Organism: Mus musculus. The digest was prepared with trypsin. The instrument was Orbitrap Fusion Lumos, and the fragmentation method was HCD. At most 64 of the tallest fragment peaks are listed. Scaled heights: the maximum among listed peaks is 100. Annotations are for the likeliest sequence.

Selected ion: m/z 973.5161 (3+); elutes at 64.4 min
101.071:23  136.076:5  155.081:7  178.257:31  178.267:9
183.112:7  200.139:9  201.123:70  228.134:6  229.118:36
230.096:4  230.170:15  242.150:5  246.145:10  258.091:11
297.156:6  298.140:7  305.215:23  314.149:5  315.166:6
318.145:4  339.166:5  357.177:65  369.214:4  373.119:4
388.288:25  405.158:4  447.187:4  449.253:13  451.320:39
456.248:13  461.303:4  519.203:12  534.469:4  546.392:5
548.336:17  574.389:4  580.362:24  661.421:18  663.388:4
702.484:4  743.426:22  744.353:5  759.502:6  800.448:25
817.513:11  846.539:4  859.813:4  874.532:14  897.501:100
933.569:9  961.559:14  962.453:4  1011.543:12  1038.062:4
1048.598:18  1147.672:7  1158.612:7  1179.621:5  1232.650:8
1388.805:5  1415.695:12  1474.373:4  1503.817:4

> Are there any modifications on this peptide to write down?
Yes, the peptide bears a TMTpro tag on K11, carbamidomethylation on C14 and a TMTpro tag on K21.

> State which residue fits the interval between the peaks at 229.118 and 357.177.
The observed gap, 128.059, agrees with the residue mass of glutamine (Q), 128.059.

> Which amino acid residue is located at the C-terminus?
That is lysine (K).

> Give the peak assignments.
451.320: y1, 580.362: y2, 743.426: y3, 800.448: y4, 897.501: y5, 449.253: y5²⁺, 1011.543: y6, 1158.612: y7, 1415.695: y9, 229.118: b2, 357.177: b3, 456.248: b4, 744.353: b8, 1388.805: b11, 1179.621: y16-H2O²⁺, 339.166: b3-H2O, 201.123: a2, 155.081: internal PG, 200.139: internal QV-CO, 228.134: internal QV, 230.096: internal PC[Carbamidomethyl]-CO, 242.150: internal IQ, 258.091: internal PC[Carbamidomethyl], 297.156: internal QVS-H2O, 315.166: internal QVS, 318.145: internal PGY, 373.119: internal DPC[Carbamidomethyl], 405.158: internal PC[Carbamidomethyl]F, 447.187: internal PGYE, 519.203: internal PC[Carbamidomethyl]FN, 546.392: internal LK[TMTpro], 548.336: internal K[TMTpro]D, 661.421: internal LK[TMTpro]D, 702.484: internal GVLK[TMTpro], 101.071: Q immonium, 136.076: Y immonium, 305.215: tag ion

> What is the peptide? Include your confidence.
{"DIQVSSGGVLK[TMTpro]DPC[Carbamidomethyl]FNPGYEK[TMTpro]": 0.99}

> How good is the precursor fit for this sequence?
The error is +4.2 ppm, given a calculated m/z of 973.5120.

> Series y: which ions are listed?
y1, y2, y3, y4, y5, y6, y7 and y9.

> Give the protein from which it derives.
Ectonucleoside triphosphate diphosphohydrolase 1 (Entpd1, P55772), residues 268 to 288.